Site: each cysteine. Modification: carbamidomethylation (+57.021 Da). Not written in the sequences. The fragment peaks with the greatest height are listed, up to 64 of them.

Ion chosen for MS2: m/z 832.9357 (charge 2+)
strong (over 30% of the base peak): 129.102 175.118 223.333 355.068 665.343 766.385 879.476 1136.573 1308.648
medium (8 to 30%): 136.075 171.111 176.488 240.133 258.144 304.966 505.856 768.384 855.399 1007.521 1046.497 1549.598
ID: GLSVTAEQITPHGAGAR
Posterior probability: 99%
Alternatives: none close
Chemical formula: C70H117N23O24; Theoretical neutral mass: 1663.8642 Da; Precursor mass error: -4.4 ppm; Matched intensity: 56%; Species: Mus musculus; Neutral mass: 1663.857 Da; Order not shown by the fragments: G1-L2, T5-A6, P11-A16
Peaks accounted for:
665.343	y7
766.385	y8
1136.573	y11
879.476	y9
175.118	y1
1308.648	y13
1007.521	y10
240.133	b3-18
258.144	b3
768.384	b8-18
171.111	b2

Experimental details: Organism: Mus musculus. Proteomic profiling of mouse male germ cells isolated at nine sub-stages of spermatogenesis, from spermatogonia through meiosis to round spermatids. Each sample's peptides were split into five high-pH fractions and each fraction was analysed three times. The sample: material: male germ cells; fraction: fraction 3. Digest: trypsin. Tandem mass spectra were obtained on Q Exactive HF by means of HCD fragmentation.